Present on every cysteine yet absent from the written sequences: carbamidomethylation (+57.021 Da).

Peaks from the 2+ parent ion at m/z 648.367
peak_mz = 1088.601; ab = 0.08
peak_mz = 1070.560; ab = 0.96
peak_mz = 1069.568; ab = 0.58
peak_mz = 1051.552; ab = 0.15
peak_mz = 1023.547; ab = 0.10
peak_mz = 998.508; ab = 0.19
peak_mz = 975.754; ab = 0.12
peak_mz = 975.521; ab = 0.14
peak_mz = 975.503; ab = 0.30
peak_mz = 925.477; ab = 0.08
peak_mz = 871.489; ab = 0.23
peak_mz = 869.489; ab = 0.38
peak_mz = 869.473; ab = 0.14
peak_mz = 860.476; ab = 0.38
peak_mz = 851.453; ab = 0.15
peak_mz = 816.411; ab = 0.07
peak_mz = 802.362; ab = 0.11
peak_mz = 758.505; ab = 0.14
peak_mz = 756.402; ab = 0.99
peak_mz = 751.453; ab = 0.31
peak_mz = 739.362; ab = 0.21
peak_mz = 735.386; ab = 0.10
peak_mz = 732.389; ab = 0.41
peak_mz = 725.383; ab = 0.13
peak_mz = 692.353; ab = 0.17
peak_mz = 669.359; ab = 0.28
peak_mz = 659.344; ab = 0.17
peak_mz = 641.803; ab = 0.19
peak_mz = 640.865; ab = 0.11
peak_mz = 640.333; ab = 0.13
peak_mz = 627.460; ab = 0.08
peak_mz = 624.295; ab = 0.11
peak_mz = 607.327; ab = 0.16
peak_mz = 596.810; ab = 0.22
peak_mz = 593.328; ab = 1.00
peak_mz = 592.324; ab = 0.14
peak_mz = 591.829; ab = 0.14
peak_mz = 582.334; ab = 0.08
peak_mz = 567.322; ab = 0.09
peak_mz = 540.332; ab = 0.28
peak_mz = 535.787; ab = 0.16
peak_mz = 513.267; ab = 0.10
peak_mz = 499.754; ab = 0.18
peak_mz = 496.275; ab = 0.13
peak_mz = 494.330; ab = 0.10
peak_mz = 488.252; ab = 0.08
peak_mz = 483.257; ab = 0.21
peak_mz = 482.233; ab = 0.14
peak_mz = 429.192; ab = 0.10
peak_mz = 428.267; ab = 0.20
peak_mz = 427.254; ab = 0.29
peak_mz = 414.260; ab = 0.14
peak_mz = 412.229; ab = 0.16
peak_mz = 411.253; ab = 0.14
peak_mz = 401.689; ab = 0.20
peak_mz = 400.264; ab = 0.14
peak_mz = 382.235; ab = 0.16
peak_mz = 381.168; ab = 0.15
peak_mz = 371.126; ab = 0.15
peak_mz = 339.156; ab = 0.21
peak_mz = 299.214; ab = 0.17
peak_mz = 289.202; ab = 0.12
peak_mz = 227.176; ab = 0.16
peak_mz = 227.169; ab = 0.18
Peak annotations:
| m/z | ion |
|---|---|
| 412.23 | y3+ +HQK |
| 582.33 | y5+ +VA |
| 669.36 | y6+ +S |
| 756.40 | y7+ +S |
| 869.49 | y8+ +I |
| 998.51 | y9+ +E |
| 1069.57 | y10+ +A |
| 591.83 | y11++ +L |
| 227.18 | b2+ +LL |
| 427.25 | b4+ +AE |
| 540.33 | b5+ +I |
| 739.36 | y7-NH3+ |
| 1051.55 | y10-H2O+ |
Candidates:
#1 LLAEISSVAHQK (prob. 99%)
PTMs: none
Chemical formula: C57H98N16O18
Calculated mass: 1294.7245 Da
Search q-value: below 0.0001
Protein: Protein angel homolog 2 (ANGEL2, Q5VTE6)
Peptide ends: one end was not made by the enzyme
Order not fixed by the main ion series: V8-A9, H10-K12

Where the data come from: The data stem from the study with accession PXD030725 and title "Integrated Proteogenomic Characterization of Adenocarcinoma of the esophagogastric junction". Sample: Homo sapiens. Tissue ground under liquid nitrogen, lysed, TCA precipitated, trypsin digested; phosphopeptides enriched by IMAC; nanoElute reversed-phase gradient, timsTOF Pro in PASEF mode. Sample details: material: esophagogastric junction tissue. The peptides come from proteins digested with trypsin.